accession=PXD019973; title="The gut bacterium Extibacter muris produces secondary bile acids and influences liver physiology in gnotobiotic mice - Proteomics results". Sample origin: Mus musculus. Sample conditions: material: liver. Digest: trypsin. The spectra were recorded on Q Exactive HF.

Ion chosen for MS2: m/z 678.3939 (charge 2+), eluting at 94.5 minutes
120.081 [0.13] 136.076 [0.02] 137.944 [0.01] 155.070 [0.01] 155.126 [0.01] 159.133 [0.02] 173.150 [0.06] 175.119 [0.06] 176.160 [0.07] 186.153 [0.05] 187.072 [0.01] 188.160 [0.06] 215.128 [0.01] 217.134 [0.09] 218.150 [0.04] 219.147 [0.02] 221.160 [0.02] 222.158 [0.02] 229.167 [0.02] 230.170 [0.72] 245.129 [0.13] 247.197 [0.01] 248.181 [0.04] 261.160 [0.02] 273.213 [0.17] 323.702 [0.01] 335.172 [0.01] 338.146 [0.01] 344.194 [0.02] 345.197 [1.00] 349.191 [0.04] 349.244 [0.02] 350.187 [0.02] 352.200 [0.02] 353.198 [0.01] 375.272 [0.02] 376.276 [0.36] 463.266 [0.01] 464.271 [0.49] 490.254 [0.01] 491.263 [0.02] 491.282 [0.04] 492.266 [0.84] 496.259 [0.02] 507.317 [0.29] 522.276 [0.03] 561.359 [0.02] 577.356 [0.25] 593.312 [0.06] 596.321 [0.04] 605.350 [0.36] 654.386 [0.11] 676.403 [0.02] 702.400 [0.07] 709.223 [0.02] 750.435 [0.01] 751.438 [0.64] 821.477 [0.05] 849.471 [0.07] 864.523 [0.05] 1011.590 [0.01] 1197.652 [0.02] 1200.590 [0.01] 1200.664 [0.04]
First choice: (+229.16)-DFLPFMK(+229.16)
Reliability: confident
PTMs: a TMT 6/10/11-plex tag on the N-terminus and a TMT 6/10/11-plex tag on K7
Molecular formula: C60[13C]8H104N10[15N]2O14S
Error: +0.6 ppm
Cleavages seen: 6 of 6
Order taken from the database: none
Matched peaks:
- y1, 376.276
- y2, 507.317
- y3, 654.386
- y4, 751.438
- y5, 864.523
- y6, 1011.590
- b1, 345.197
- b2, 492.266
- b3, 605.350
- b4, 702.400
- b5, 849.471
- a2, 464.271
- a3, 577.356
- a5, 821.477
- int(PF-CO), 217.134
- int(PF), 245.129
- int(FL), 261.160
- imm F, 120.081
- tag ion, 230.170